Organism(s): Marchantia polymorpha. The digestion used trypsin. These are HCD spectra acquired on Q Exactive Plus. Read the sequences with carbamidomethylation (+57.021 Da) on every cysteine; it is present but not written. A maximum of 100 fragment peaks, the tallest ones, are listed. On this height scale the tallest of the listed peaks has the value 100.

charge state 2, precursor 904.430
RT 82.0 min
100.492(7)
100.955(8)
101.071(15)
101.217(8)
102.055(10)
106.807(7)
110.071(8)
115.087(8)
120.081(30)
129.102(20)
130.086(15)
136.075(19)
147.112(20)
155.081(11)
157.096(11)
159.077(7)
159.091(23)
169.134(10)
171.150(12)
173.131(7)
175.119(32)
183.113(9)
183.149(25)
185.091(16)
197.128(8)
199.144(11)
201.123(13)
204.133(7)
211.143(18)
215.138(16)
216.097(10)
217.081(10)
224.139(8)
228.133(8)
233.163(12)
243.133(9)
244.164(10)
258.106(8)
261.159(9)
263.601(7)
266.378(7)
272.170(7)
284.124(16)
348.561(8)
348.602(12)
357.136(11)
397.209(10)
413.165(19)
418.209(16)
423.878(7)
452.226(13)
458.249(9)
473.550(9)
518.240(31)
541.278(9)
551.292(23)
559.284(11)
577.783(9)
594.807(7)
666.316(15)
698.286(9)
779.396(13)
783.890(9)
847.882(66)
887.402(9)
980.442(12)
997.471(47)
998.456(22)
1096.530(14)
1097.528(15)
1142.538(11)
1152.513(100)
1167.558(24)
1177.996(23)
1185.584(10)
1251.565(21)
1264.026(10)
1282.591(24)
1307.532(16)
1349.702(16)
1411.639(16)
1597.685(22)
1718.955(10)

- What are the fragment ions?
  102.055 (immonium E), 136.075 (immonium Y), 159.091 (immonium W), 175.119 (y1), 183.149 (a2), 211.143 (b2), 284.124 (internal PGE), 397.209 (b4), 413.165 (internal PGEE), 452.226 (y3), 551.292 (y4), 666.316 (y5), 779.396 (y6), 847.882 (y14 2+), 980.442 (y7-NH3), 997.471 (y7), 1096.530 (y8), 1097.528 (y8 isotope), 1142.538 (b10), 1167.558 (y9), 1282.591 (y10), 1411.639 (y11), 1597.685 (y13)

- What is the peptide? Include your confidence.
  LPGEEDAVW[+31.9898]IDVYNR
Confidence in the match: 90%

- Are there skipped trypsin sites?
  It has none.

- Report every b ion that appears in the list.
  b2, b4 and b10.

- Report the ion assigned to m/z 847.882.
  m/z 847.882 is identified as y14 2+, representing the last 14 residues (PGEEDAVWIDVYNR), charge 2+.